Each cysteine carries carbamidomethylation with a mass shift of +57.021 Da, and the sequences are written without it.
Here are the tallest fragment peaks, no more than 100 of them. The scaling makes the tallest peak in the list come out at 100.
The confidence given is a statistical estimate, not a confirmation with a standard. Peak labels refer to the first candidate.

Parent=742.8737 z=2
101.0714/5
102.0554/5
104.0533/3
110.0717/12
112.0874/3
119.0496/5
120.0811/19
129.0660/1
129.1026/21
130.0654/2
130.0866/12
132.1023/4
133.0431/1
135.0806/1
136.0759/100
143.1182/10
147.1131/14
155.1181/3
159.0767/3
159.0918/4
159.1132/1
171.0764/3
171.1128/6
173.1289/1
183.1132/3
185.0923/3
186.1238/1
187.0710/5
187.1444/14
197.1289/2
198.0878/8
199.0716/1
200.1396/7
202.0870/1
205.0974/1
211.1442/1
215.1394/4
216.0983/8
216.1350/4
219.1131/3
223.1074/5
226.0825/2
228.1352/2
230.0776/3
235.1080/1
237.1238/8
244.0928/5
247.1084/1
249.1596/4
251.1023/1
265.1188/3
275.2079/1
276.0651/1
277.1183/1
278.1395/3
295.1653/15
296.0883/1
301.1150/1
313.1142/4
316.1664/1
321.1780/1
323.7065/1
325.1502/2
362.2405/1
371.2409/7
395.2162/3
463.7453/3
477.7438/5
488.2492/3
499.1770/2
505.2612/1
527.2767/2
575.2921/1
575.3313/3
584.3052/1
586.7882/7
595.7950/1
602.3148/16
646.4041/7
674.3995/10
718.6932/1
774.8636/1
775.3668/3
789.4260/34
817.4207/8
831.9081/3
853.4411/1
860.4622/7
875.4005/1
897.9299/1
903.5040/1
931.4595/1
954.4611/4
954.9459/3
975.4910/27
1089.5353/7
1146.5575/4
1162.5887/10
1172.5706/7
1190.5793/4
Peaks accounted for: {"132.1023": "y1 +I", "295.1653": "y2 +Y", "215.1394": "b2 +TL", "371.2409": "b3 +R", "575.3313": "b5 +FG", "674.3995": "b6 +V", "789.4260": "b7 +D", "395.2162": "b7(2+)", "860.4622": "b8 +A", "975.4910": "b9 +D", "488.2492": "b9(2+)", "1089.5353": "b10 +N", "1190.5793": "b11 +T", "595.7950": "b11(2+)", "197.1289": "b2-H2O", "1172.5706": "b11-H2O", "586.7882": "b11-H2O(2+)", "187.1444": "a2", "646.4041": "a6", "1162.5887": "a11", "159.0767": "internal DA-CO", "187.0710": "internal DA", "198.0878": "internal NT-H2O", "205.0974": "internal FG", "216.0983": "internal NT", "230.0776": "internal DN", "237.1238": "internal TY-CO", "247.1084": "internal TY-H2O", "265.1188": "internal TY", "301.1150": "internal ADN", "112.0874": "imm. R-NH3", "120.0811": "imm. F", "136.0759": "imm. Y"}
Peptide: TLRFGVDADNTYI, 99%
Molecular formula: C66H101N17O22
Calculated monoisotopic mass: 1483.7307 Da
Precursor mass error: +1.4 ppm
Intensity explained: 59%
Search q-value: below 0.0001
Order not fixed by the main ion series: T1-L2, F4-G5

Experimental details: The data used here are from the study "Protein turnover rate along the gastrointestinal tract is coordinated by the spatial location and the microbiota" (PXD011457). The biological material was derived from Mus musculus. The sample: fraction: SAX fraction pH 3. The digest was prepared with trypsin. Frag. method: HCD.